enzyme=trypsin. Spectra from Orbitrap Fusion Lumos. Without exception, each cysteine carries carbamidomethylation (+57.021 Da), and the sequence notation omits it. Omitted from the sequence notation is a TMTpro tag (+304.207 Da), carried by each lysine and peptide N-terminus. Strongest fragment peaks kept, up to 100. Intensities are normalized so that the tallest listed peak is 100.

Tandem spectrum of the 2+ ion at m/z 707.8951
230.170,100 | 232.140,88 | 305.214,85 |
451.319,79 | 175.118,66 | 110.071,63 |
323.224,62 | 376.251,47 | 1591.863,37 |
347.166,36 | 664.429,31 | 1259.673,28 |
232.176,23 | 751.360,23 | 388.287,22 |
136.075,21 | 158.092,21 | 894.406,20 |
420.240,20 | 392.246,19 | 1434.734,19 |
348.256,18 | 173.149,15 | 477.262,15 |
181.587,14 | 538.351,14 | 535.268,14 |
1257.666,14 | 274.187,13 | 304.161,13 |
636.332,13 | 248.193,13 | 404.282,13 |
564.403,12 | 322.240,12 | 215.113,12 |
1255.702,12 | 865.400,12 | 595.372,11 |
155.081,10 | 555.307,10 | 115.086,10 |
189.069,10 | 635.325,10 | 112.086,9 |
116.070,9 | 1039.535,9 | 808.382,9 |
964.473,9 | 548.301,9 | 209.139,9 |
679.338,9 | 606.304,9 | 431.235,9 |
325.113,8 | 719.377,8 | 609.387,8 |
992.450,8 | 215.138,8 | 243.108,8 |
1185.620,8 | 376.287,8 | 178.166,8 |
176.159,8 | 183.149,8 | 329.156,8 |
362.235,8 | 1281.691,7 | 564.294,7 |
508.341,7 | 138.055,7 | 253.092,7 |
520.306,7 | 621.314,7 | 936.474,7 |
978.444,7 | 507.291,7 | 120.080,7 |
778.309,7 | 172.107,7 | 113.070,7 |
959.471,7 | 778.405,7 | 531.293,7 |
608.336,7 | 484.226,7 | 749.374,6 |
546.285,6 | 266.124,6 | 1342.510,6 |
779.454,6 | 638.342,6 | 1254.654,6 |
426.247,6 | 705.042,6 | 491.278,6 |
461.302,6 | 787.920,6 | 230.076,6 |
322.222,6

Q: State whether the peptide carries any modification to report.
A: No modification to report.

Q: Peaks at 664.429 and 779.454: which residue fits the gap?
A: Delta = 115.025; match: aspartate (D) (residue mass 115.027).

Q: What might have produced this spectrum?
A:
#1 AMEDGGVK | 99%

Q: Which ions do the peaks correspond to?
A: 305.214 -> whole tag, 348.256 -> a1+, 376.251 -> b1+, 451.319 -> y1+, 507.291 -> b2+, 608.336 -> a3+, 636.332 -> b3+, 664.429 -> y4+, 751.360 -> b4+, 779.454 -> y5+, 808.382 -> b5+, 865.400 -> b6+, 936.474 -> a7+, 964.473 -> b7+, 1039.535 -> y7+